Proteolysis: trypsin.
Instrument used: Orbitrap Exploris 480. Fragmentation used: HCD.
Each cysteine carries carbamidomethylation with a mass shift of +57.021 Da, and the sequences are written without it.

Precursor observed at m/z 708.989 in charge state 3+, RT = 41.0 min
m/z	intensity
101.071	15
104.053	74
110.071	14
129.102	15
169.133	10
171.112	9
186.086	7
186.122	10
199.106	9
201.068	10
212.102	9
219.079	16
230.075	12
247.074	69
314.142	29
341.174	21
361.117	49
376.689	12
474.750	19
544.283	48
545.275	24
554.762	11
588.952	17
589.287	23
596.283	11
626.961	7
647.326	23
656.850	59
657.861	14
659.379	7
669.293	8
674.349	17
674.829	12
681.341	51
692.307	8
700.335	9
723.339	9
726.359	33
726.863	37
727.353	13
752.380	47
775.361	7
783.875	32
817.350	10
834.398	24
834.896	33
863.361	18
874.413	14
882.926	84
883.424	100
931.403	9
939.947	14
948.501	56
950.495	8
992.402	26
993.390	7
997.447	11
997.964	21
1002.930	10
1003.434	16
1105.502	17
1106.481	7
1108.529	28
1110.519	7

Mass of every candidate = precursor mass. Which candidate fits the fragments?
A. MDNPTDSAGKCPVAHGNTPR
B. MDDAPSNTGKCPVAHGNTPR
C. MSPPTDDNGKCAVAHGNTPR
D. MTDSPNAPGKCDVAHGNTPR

MDNPTDSAGKCPVAHGNTPR, listed as A.

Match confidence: secure, 99%
What each peak is:
104.053,imm(M)
110.071,imm(H)
171.112,internal VA
186.122,internal GK
199.106,internal PT
212.102,internal NP
219.079,a2
230.075,internal DN
247.074,b2
341.174,y6++
361.117,b3
376.689,y7++
474.750,y9++
544.283,y5
554.762,y10++
588.952,y17+++
589.287,y17+++ isotope
626.961,y18+++
647.326,y12++
681.341,y6
726.359,y14++
726.863,y14++ isotope
752.380,y7
775.361,y15-NH3++
783.875,y15++
834.398,y16++
834.896,y16++ isotope
874.413,y17-NH3++
882.926,y17++
883.424,y17++ isotope
939.947,y18++
948.501,y9
1108.529,y10